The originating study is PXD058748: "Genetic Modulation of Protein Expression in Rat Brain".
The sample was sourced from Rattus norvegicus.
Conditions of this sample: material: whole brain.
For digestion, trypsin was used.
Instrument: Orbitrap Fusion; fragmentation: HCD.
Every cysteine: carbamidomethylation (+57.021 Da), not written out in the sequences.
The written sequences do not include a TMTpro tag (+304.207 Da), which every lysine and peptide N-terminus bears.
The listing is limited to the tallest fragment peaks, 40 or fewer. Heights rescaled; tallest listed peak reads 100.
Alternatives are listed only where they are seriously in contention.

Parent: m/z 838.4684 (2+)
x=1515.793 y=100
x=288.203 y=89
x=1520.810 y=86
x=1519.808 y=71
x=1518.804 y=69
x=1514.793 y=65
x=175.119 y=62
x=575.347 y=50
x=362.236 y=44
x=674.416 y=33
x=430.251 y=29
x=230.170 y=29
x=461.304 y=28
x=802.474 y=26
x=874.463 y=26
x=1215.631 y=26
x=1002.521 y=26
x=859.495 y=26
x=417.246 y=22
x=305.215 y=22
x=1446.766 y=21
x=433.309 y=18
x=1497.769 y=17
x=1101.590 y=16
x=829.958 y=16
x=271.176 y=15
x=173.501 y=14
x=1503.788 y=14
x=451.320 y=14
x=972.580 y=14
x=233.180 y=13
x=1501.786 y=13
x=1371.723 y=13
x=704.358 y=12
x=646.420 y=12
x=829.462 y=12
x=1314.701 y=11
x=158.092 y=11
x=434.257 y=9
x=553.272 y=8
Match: GVNVQGLSAEEIR
Match confidence: high, 99%
Modifications: only the fixed ones
Chemical formula: C65[13C]7H123N19[15N]2O24
Bond coverage: 10 of 12
Precursor neutral mass: 1674.922 Da
What each peak is: 158.092 (y1-NH3), 175.119 (y1), 271.176 (y2-NH3), 288.203 (y2), 305.215 (whole tag), 362.236 (b1), 417.246 (y3), 433.309 (a2), 461.304 (b2), 575.347 (b3), 646.420 (a4), 674.416 (b4), 704.358 (y6), 802.474 (b5), 829.462 (precursor-H2O++), 829.958 (precursor-NH3++), 859.495 (b6), 874.463 (y8), 972.580 (b7), 1002.521 (y9), 1101.590 (y10), 1215.631 (y11), 1314.701 (y12)